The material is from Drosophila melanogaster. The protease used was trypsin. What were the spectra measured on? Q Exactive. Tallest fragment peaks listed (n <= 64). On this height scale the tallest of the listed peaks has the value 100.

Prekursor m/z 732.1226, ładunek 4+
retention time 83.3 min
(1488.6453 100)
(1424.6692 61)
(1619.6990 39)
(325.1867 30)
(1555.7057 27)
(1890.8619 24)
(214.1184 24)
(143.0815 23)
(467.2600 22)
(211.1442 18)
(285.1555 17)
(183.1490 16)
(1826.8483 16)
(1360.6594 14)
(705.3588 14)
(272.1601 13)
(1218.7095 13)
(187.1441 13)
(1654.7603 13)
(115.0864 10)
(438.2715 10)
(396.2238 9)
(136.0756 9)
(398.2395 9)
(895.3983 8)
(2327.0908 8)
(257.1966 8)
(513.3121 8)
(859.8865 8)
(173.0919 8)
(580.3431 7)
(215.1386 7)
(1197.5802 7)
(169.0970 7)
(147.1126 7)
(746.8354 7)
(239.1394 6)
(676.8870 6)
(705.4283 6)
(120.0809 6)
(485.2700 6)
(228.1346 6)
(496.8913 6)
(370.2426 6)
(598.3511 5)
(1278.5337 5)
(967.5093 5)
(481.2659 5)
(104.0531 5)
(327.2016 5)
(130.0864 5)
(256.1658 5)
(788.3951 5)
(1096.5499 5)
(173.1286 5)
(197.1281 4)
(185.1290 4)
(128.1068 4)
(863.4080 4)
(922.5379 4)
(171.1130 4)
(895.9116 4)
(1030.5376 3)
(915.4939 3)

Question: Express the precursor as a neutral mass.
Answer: Take the m/z, subtract 1.00728, multiply what remains by 4, and you get 2924.461 Da.

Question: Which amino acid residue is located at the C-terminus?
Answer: K = lysine.

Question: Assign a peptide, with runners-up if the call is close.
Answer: AAAALSLPLNITAVMPLC[Carbamidomethyl]EHM[Oxidation]PSGM[Oxidation]AVK
Match confidence: 0.99
Next best: n/a

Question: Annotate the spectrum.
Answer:
* 147.1126 = y1
* 705.3588 = y7
* 1278.5337 = y11
* 1488.6453 = y13
* 496.8913 = y13(3+)
* 1619.6990 = y14
* 859.8865 = y15(2+)
* 895.3983 = y16(2+)
* 1890.8619 = y17
* 143.0815 = b2
* 214.1184 = b3
* 285.1555 = b4
* 398.2395 = b5
* 485.2700 = b6
* 598.3511 = b7
* 922.5379 = b10
* 130.0864 = y1-NH3
* 788.3951 = y8-CH4SO
* 1424.6692 = y13-CH4SO
* 1555.7057 = y14-CH4SO
* 863.4080 = y16-CH4SO(2+)
* 1826.8483 = y17-CH4SO
* 467.2600 = b6-H2O
* 580.3431 = b7-H2O
* 115.0864 = a2
* 370.2426 = a5
* 171.1130 = int. AV
* 173.0919 = int. TA
* 183.1490 = int. LP-CO
* 185.1290 = int. AL
* 187.1441 = int. IT-CO
* 197.1281 = int. IT-H2O
* 211.1442 = int. LP
* 215.1386 = int. IT
* 228.1346 = int. LN
* 256.1658 = int. AAL
* 272.1601 = int. ALS
* 325.1867 = int. PLN
* 327.2016 = int. AAAL
* 438.2715 = int. LPLN
* 104.0531 = imm M

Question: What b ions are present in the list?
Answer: b2, b3, b4, b5, b6, b7 and b10.

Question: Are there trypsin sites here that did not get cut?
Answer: No missed cleavages.

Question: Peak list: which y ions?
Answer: y1, y7, y11, y13, y14, y15, y16 and y17.

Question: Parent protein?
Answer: Cytosol aminopeptidase (loopin-1, Q7K2S9), residues 323 to 350.